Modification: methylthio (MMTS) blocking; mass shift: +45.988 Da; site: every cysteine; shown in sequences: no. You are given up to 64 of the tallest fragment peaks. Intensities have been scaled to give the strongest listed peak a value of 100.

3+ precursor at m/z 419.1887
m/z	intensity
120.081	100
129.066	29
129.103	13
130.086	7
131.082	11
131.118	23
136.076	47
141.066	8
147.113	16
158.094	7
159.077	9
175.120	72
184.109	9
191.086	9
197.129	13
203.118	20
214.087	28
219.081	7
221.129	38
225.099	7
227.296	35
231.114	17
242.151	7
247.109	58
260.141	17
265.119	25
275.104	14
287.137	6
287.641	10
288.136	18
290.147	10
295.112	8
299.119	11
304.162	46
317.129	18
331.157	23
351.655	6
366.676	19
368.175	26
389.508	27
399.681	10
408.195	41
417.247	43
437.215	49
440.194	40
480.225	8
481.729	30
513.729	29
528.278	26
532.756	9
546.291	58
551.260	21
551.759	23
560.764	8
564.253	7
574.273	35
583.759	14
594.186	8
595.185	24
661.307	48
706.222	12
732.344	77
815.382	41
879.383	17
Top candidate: AGTFM[Oxidation]ASHFDR
Assignment confidence: confident, 99%
Other candidates: n/a
Monoisotopic mass: 1254.5452 Da | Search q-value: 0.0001 | Precursor neutral mass: 1254.544 Da | Residues whose order the peaks leave open: A1-G2
Matched peaks: 120.081 imm F; 732.344 y6; 175.120 y1; 437.215 y3; 661.307 y5; 408.195 y7-CH4SO^2+; 815.382 y7-CH4SO; 440.194 y7^2+; 574.273 y4; 481.729 y8-CH4SO^2+; 129.066 b2; 513.729 y8^2+; 331.157 y5^2+; 366.676 y6^2+; 879.383 y7; 583.759 y10-H2O^2+; 287.641 y4^2+; 290.147 y2; 564.253 y9^2+; 158.094 y1-NH3

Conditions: Taxonomy: Arabidopsis thaliana. Sample details: strain: Col-0; material: seedlings, 7-day-old; extract: streptavidin pull-down of biotinylated proteins, on-bead trypsin digest. The proteins underwent trypsin digestion. Instrument: Orbitrap Exploris 480; fragmentation: HCD.